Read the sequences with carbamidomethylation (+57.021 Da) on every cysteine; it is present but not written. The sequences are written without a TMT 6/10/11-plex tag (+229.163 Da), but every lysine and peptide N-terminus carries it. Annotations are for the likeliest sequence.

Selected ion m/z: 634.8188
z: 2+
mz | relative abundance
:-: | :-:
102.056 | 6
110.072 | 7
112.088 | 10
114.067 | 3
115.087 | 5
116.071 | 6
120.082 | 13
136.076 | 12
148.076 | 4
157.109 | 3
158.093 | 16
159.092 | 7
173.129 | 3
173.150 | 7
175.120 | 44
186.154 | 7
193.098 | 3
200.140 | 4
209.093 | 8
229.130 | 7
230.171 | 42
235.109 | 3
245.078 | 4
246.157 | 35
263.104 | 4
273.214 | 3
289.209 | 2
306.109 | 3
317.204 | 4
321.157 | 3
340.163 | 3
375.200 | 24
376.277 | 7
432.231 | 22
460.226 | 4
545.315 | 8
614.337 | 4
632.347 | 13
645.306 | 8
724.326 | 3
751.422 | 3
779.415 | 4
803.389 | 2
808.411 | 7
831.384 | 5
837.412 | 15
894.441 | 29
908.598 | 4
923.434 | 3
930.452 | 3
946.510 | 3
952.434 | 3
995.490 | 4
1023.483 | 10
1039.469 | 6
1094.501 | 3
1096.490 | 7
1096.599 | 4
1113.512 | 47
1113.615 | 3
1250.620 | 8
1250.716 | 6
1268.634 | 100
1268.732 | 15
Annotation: 175.120 -> y1+ +R | 246.157 -> y2+ +A | 375.200 -> y3+ +E | 724.326 -> y6+ +SFD | 837.412 -> y7+ +L | 952.434 -> y8+ +D | 317.204 -> b1+ +S | 432.231 -> b2+ +D | 545.315 -> b3+ +L | 632.347 -> b4+ +S | 779.415 -> b5+ +F | 894.441 -> b6+ +D | 1023.483 -> b7+ +E | 157.109 -> y1-H2O+ | 158.093 -> y1-NH3+ | 229.130 -> y2-NH3+ | 614.337 -> b4-H2O+ | 289.209 -> a1+ | 751.422 -> a5+ | 995.490 -> a7+ | 1268.634 -> precursor+ | 102.056 -> immonium E | 112.088 -> immonium R-NH3 | 120.082 -> immonium F | 230.171 -> tag ion
Likeliest peptide: SDLSFDEAR (99%)
Mods: only the fixed ones | Precursor mass error: -1.3 ppm | Matched intensity: 64% | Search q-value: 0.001 | Source protein: Acyl-[acyl-carrier-protein]--UDP-N-acetylglucosamine O-acyltransferase (lpxA, Q0KA28) | Species: Cupriavidus necator | Stretches of unproven order: none

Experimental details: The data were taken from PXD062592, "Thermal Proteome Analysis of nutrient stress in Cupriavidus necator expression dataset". The biological material was derived from Cupriavidus necator H16. Experimental condition: strain: H16; material: cells. Enzymatic digestion was performed using trypsin. The spectra were recorded on Q Exactive. Fragment peaks have been charge-reduced to 1+ wherever their charge could be determined.